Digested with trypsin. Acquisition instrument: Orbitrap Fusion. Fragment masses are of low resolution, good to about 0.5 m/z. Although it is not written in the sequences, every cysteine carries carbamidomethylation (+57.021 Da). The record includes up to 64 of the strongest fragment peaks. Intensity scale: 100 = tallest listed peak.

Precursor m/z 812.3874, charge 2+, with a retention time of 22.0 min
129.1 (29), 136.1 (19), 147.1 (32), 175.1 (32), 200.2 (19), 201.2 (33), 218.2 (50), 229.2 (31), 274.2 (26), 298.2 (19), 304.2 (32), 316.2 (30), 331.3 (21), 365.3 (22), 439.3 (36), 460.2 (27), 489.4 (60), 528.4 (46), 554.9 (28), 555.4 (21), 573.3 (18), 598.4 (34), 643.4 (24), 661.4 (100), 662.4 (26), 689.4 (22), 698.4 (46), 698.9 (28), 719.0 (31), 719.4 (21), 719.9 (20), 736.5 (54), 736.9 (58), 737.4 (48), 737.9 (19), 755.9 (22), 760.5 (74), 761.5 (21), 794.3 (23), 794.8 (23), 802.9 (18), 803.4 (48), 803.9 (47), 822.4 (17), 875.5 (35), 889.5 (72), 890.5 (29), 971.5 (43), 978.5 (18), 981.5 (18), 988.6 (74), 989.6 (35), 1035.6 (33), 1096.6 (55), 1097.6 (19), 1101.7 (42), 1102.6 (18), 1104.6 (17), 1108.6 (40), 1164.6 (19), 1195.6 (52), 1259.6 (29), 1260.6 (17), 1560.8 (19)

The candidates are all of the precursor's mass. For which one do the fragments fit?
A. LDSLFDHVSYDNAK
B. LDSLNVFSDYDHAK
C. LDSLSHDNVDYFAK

C - LDSLSHDNVDYFAK. b and y ions that find a matching peak: 8 for A, 8 for B and 17 for C.

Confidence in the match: 99%
Assigned peaks: {"1096.6": "b10+", "1195.6": "y10+", "218.2": "y2+", "803.4": "precursor-H2O++", "528.4": "y4+", "698.4": "y12++", "971.5": "y8+", "1108.6": "y9+", "598.4": "y10++", "201.2": "a2+", "147.1": "y1+", "229.2": "b2+", "316.2": "b3+", "129.1": "y1-H2O+", "1259.6": "b11+", "554.9": "y9++", "643.4": "y5+", "755.9": "y13++", "365.3": "y3+", "689.4": "y12-H2O++", "136.1": "Imm-Y", "1097.6": "b10+ M+1", "200.2": "y2-H2O+", "298.2": "b3-H2O+", "981.5": "b9+", "1260.6": "b11+ M+1"}